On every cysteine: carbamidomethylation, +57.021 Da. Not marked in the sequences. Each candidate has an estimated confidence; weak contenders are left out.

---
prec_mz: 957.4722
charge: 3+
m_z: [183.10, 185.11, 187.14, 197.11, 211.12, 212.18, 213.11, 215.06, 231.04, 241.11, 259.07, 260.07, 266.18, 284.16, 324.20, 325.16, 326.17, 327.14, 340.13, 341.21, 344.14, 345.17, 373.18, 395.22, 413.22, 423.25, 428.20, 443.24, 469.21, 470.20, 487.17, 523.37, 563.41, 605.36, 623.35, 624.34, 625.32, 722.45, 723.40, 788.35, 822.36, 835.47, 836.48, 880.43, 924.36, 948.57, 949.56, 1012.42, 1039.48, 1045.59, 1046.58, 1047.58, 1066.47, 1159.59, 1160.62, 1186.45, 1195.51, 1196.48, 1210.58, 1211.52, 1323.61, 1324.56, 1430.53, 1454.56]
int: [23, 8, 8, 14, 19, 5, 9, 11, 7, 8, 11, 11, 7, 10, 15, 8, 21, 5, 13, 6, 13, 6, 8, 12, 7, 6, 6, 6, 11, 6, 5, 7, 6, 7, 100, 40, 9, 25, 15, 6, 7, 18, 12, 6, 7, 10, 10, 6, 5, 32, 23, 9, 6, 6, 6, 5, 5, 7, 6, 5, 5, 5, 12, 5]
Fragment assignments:
284.16,y2+ +EK(+8.01)
413.22,y3+ +E
623.35,y5+ +PL
722.45,y6+ +V
835.47,y7+ +L
948.57,y8+ +L
1045.59,y9+ +P
523.37,y9++
1159.59,y10+ +N
215.06,b2+ +LT
344.14,b3+ +E
443.24,b4+ +V
469.21,b8++
1066.47,b9+ +E
1195.51,b10+ +E
1324.56,b11+ +E
266.18,y2-H2O+
395.22,y3-H2O+
605.36,y5-H2O+
197.11,b2-H2O+
326.17,b3-H2O+
187.14,a2+
624.34,y5+ isotope
723.40,y6+ isotope
836.48,y7+ isotope
1046.58,y9+ isotope
1160.62,y10+ isotope
Top candidate: LTEVQDDK(+8.01)EEEEEENPLLVPLEEK(+8.01), 99%
PTMs: a heavy SILAC label on K8 and a heavy SILAC label on K24
Calculated monoisotopic mass: 2869.3939 Da
Error: +0.3 ppm
Cleavages seen: 15 of 23
Protein match: pre-rRNA 2'-O-ribose RNA methyltransferase FTSJ3 (FTSJ3, Q8IY81)
Protein's organism: Homo sapiens
Observed mass: 2869.395 Da

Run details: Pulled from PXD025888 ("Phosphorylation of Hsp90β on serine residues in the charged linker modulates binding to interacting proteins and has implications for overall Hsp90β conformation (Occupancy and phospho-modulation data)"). This sample is of Homo sapiens origin. Instrument: Orbitrap Fusion. MS2 resolution: low (0.5 m/z tolerance).